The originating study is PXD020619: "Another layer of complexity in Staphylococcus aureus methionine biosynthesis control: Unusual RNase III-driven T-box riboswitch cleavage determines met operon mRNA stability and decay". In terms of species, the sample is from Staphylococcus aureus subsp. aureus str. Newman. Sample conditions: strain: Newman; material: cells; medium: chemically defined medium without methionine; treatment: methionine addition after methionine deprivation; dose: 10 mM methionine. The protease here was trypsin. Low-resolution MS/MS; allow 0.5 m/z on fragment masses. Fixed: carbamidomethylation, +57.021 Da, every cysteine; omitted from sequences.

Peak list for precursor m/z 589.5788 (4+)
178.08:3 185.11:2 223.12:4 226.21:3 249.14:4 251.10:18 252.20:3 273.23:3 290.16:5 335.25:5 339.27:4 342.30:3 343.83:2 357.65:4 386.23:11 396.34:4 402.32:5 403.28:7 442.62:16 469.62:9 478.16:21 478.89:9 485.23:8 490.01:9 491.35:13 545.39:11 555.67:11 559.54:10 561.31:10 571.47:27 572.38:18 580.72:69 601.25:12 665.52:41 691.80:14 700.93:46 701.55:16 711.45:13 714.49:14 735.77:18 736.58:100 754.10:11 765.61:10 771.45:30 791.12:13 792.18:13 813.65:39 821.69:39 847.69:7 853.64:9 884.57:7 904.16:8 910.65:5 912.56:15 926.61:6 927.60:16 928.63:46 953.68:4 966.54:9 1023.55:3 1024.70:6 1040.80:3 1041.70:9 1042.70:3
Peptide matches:
  HYWNIGIAADTDR[Label:13C(6)15N(4)]GLLVPVVK[Label:13C(6)15N(2)], probability 0.99
Chemical formula: C96[13C]12H169N23[15N]6O29
Theoretical neutral mass: 2354.2866 Da
Mass error: -0.2 ppm
Backbone bonds with an ion: 11 of 20
Source protein: Dihydrolipoyllysine-residue acetyltransferase component of pyruvate dehydrogenase complex (pdhC, Q59821)
Organism: Staphylococcus aureus
Order not fixed by the main ion series: H1-N4, T11-G14, P18-K21
Fragment assignments: y12(2+) 665.52 | y13(2+) +A 700.93 | y14(2+) +A 736.58 | y16(2+) +GI 821.69 | b4 601.25 | b5 +I 714.49 | b5(2+) 357.65 | b6 +G 771.45 | b6(2+) 386.23 | b7 +I 884.57 | b10(2+) +AAD 571.47 | b14(2+) 791.12 | b15(2+) +L 847.69 | b16(2+) +L 904.16 | b17(2+) +V 953.68 | y3-H2O 335.25 | a2 273.23 | a8 927.60